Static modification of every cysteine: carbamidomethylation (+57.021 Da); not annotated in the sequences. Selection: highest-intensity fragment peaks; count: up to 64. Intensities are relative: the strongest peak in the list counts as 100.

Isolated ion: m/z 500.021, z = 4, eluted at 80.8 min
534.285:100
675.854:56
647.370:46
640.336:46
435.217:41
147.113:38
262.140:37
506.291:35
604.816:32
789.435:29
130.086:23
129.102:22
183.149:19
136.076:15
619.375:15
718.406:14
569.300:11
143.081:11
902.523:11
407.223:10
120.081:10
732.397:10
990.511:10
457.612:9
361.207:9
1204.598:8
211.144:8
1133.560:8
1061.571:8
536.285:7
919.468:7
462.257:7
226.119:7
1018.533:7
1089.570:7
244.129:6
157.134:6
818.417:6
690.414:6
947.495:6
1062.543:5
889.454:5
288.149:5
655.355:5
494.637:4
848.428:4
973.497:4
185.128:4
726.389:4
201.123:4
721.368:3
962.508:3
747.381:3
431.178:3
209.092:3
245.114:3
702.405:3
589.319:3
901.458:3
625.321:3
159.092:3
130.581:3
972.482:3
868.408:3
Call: RMFVLAAALRENYTVDK
Confidence: 99%
PTMs: none
Elemental formula: C89H145N25O25S
Calculated monoisotopic mass: 1996.0564 Da
Bonds covered: 13 of 16
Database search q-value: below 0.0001
Precursor neutral mass: 1996.055 Da
Order taken from the database: R1-M2, L9-R10, E11-N12
Marked peaks:
m/z 534.285: b4
m/z 675.854: y12^2
m/z 647.370: b5
m/z 640.336: y11^2
m/z 435.217: b3
m/z 147.113: y1
m/z 262.140: y2
m/z 506.291: a4
m/z 604.816: y10^2
m/z 130.086: y1-NH3
m/z 129.102: y1-H2O
m/z 136.076: immonium Y
m/z 619.375: a5
m/z 718.406: b6
m/z 569.300: y9^2
m/z 143.081: int AA
m/z 407.223: a3
m/z 120.081: immonium F
m/z 732.397: y13^2
m/z 361.207: y3
m/z 462.257: y4
m/z 244.129: y2-H2O
m/z 157.134: int LA-CO
m/z 690.414: a6
m/z 288.149: b2
m/z 185.128: int LA
m/z 201.123: int TV
m/z 245.114: y2-NH3
m/z 625.321: y5
m/z 868.408: y7

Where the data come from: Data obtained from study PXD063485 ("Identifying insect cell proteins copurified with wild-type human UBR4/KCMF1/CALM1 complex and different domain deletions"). Sample from Trichoplusia ni. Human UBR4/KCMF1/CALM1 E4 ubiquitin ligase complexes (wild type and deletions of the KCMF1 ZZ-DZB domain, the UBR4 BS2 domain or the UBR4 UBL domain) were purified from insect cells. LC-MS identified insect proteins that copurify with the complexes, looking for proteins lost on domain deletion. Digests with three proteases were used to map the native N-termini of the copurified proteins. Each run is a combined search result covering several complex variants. Conditions of this sample: strain: High Five cells; material: purified recombinant human UBR4/KCMF1/CALM1 complex with copurified insect proteins; extract: HisTrap affinity and size-exclusion purification. Digestion enzyme: trypsin. Fragmentation: HCD; instrument: Orbitrap Exploris 480.